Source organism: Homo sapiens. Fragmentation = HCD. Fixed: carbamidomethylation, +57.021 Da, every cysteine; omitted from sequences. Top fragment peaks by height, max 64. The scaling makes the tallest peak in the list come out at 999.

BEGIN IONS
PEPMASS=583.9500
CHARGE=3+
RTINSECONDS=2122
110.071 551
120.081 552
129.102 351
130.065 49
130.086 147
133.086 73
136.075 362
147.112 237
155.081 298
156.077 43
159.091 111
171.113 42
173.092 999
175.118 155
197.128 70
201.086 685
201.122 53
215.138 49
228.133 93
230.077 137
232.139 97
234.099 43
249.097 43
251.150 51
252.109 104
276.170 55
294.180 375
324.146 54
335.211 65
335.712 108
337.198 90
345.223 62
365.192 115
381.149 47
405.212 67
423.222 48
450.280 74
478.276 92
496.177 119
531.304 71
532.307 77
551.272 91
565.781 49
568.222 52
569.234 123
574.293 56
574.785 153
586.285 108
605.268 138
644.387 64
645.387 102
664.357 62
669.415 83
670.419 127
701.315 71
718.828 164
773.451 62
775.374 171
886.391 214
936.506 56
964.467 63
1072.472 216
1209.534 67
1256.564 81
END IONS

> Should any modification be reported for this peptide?
No, none.

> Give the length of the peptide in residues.
15 residues long.

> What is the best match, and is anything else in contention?
AELGGLHWGQDYEFK
Confidence: strong, 90%

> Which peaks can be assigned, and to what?
110.07 H immonium, 120.08 F immonium, 129.10 y1-H2O, 130.09 y1-NH3, 136.08 Y immonium, 147.11 y1, 159.09 W immonium, 171.11 int LG, 173.09 a2, 201.09 b2, 228.13 int LGG, 251.15 int LH, 276.17 y2-H2O, 294.18 y2, 324.15 int HW, 365.19 int GGLH, 405.21 y3-H2O, 423.22 y3, 586.29 y4, 605.27 y9 2+, 701.32 y5, 718.83 y12 2+, 775.37 y13 2+, 886.39 y7, 1072.47 y8, 1209.53 y9

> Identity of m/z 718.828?
For m/z 718.828, the assignment is y12 2+: the last 12 residues (GGLHWGQDYEFK), charge 2+.